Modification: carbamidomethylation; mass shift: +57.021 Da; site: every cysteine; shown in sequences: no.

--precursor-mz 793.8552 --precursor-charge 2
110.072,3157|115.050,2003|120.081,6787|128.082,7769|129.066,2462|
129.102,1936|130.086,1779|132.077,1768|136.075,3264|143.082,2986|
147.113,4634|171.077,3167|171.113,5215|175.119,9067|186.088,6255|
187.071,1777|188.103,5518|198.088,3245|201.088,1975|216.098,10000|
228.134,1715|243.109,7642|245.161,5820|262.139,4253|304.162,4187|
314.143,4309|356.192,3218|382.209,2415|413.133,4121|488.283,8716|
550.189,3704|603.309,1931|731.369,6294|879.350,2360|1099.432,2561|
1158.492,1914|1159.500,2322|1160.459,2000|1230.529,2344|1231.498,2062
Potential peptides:
- IGGQADEYGADALER and a sodium ion in place of a proton (+21.982 Da), position not fixed by the fragments (confidence 0.90)
Measured neutral mass: 1585.696 Da
Identified fragments:
110.072,3157 [none]|115.050,2003 [none]|120.081,6787 [none]|128.082,7769 [none]|129.066,2462 [none]|
129.102,1936 [none]|130.086,1779 [none]|132.077,1768 [none]|136.075,3264 [imm. Y]|143.082,2986 [none]|
147.113,4634 [none]|171.077,3167 [none]|171.113,5215 [b2+]|175.119,9067 [y1+]|186.088,6255 [none]|
187.071,1777 [none]|188.103,5518 [none]|198.088,3245 [none]|201.088,1975 [none]|216.098,10000 [none]|
228.134,1715 [b3+]|243.109,7642 [internal GGQ]|245.161,5820 [none]|262.139,4253 [none]|304.162,4187 [y2+]|
314.143,4309 [internal GGQA]|356.192,3218 [b4+]|382.209,2415 [none]|413.133,4121 [none]|488.283,8716 [y4+]|
550.189,3704 [none]|603.309,1931 [y5+]|731.369,6294 [y7+]|879.350,2360 [none]|1099.432,2561 [b11+]|
1158.492,1914 [none]|1159.500,2322 [none]|1160.459,2000 [none]|1230.529,2344 [none]|1231.498,2062 [none]

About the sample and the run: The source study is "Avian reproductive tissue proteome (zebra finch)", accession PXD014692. The sample was sourced from Taeniopygia guttata. Sample conditions: run type: fraction series; extract: RIPA buffer protein extract, SDS-PAGE in-gel tryptic digest. Cleaved with trypsin. For these measurements the instrument was Q Exactive and fragmentation was done by HCD.